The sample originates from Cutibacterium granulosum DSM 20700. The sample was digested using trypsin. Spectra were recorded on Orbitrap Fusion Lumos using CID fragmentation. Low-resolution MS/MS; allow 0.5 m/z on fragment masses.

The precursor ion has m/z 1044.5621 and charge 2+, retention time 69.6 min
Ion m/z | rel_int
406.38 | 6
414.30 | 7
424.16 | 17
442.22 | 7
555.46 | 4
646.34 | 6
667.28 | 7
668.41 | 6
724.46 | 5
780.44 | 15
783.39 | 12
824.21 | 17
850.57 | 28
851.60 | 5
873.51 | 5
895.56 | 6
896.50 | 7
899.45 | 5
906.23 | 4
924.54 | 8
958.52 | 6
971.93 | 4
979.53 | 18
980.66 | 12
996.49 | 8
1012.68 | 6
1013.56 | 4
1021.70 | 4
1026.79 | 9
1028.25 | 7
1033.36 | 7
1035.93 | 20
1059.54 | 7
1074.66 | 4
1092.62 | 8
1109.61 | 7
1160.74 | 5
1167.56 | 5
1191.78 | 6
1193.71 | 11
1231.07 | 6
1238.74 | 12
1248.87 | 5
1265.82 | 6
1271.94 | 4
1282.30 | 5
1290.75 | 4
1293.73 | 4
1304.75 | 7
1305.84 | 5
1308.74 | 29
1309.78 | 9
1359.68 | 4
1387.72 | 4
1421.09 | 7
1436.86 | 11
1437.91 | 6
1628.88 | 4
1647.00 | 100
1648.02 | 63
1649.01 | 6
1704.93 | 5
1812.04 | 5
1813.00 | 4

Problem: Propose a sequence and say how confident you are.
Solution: PGSTVPIKDTIEGFQMIVR (confidence 99%)

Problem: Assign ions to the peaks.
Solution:
m/z 414.30: a5
m/z 424.16: b5-H2O
m/z 442.22: b5
m/z 646.34: y5
m/z 780.44: b8
m/z 824.21: y14(2+)
m/z 850.57: y7
m/z 851.60: y7+i
m/z 873.51: y15(2+)
m/z 895.56: b9
m/z 979.53: y8
m/z 980.66: y8+i
m/z 1035.93: parent-H2O(2+)
m/z 1074.66: y9-H2O
m/z 1109.61: b11
m/z 1193.71: y10
m/z 1238.74: b12
m/z 1290.75: y11-H2O
m/z 1308.74: y11
m/z 1309.78: y11+i
m/z 1436.86: y12
m/z 1437.91: y12+i
m/z 1628.88: y14-H2O
m/z 1647.00: y14
m/z 1648.02: y14+i

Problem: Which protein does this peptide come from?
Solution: ATP synthase subunit beta (atpD, U1F213), residues 435 to 453.

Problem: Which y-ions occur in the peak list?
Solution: y5, y7, y8, y10, y11, y12, y14 and y15.

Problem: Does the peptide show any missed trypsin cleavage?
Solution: 1 (after K8).